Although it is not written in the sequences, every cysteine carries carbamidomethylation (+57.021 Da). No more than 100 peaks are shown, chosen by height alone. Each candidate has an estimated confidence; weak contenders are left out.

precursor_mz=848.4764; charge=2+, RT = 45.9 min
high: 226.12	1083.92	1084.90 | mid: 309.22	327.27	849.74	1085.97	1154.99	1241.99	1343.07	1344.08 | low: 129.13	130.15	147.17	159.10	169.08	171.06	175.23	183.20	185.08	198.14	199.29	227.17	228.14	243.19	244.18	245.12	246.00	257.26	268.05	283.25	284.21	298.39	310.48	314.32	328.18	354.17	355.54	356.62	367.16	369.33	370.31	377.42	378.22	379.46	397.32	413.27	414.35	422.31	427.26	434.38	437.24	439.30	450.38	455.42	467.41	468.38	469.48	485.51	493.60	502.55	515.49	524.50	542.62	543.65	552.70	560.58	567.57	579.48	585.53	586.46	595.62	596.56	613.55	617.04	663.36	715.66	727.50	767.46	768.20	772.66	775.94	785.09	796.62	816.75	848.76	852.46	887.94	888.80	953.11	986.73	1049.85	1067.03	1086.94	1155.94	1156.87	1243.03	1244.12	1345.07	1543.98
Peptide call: GAPQTSAPVATTVINIR
P(correct): 0.99
Also possible: -
Formula: C73H126N22O24; Theoretical neutral mass: 1694.9315 Da; From protein: Interferon induced transmembrane protein 3 (IFITM3, A0A0B8RSR9); Precursor neutral mass: 1694.938 Da; Termini: one end was not made by the enzyme; Stretches of unproven order: G1-P3, T12-V13, I14-I16
Labelled peaks: 1083.92 [y10], 1084.90 [y10 iso1], 226.12 [b3], 1343.07 [y13], 1154.99 [y11], 1241.99 [y12], 1243.03 [y12 iso1], 816.75 [y7], 1155.94 [y11 iso1], 887.94 [y8], 595.62 [b7-H2O], 515.49 [y4], 175.23 [y1], 524.50 [b6-H2O], 715.66 [y6], 585.53 [a7], 455.42 [b5], 986.73 [y9], 613.55 [b7]

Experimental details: The sample originates from Sus scrofa domesticus. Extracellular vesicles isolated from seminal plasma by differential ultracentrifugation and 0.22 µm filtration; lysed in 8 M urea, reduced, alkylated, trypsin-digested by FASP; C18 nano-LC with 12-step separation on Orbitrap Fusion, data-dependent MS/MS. Sample details: strain: Yorkshire; material: seminal plasma extracellular vesicles; extract: ultracentrifugation-isolated vesicles, urea lysis, FASP trypsin digest. Digestion enzyme: trypsin. Fragmentation: HCD; instrument: Orbitrap Fusion. Fragment masses are of low resolution, good to about 0.5 m/z.